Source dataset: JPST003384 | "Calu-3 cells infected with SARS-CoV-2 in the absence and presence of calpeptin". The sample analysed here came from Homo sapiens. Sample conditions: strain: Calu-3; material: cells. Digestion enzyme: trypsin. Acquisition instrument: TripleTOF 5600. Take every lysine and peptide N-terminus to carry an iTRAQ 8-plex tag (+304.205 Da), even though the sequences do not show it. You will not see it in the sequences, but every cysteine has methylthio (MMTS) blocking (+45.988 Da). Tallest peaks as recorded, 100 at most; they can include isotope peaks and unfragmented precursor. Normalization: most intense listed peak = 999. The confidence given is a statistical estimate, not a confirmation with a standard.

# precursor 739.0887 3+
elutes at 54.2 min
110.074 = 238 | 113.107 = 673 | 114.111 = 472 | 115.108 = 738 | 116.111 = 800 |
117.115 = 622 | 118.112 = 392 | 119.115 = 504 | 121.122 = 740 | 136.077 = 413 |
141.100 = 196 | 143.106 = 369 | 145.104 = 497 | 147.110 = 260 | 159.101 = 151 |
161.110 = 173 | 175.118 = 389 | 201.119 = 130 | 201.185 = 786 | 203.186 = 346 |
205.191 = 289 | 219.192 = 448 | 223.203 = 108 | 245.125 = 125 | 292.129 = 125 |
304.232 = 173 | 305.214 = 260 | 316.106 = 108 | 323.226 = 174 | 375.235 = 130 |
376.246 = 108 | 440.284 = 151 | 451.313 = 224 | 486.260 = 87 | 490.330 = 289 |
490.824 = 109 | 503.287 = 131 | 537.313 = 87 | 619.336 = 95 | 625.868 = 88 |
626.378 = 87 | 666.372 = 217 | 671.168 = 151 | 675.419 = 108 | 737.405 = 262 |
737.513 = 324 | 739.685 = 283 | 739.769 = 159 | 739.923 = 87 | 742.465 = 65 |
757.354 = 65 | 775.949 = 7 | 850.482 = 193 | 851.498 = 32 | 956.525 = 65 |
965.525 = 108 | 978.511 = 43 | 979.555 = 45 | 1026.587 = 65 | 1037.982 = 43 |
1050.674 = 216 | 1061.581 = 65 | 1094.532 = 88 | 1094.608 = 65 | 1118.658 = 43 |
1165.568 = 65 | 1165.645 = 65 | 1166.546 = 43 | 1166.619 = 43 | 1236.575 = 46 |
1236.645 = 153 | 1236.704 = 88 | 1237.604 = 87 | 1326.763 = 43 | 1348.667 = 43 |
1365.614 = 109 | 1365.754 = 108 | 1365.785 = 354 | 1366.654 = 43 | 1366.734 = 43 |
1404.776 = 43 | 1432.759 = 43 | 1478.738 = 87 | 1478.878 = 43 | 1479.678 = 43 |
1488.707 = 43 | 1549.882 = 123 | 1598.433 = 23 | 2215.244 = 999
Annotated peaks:
- y1+, 175.118
- y3+, 375.235
- y4+, 503.287
- y6+, 737.405
- y7+, 850.482
- y9+, 1094.532
- y10+, 1165.568
- y11+, 1236.645
- y13+, 1478.738
- b3++, 490.330
- b4+, 1050.674
- b7+, 1365.785
- b8+, 1478.878
- b9+, 1549.882
- y2-NH3+, 245.125
- y4-NH3+, 486.260
- precursor+, 2215.244
- imm(Y), 136.077
- tag ion, 305.214
- reporter ion, 113.107
- reporter ion, 114.111
- reporter ion, 115.108
- reporter ion, 116.111
- reporter ion, 117.115
- reporter ion, 118.112
- reporter ion, 119.115
- reporter ion, 121.122
Call: KLEAAEDIAYQLSR
Probability correct: 0.99
Other candidates: n/a
Modifications: only the fixed ones | Monoisotopic mass: 2214.2470 Da | Precursor error: -1.2 ppm | Intensity explained: 52% | Cleavages seen: 10 of 13 | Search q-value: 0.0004 | From protein: Prohibitin 1 (PHB1, P35232) | Protein positions: 240-253 | Neutral mass: 2214.244 Da | Order not fixed by the main ion series: L2-E3, E6-D7, L12-S13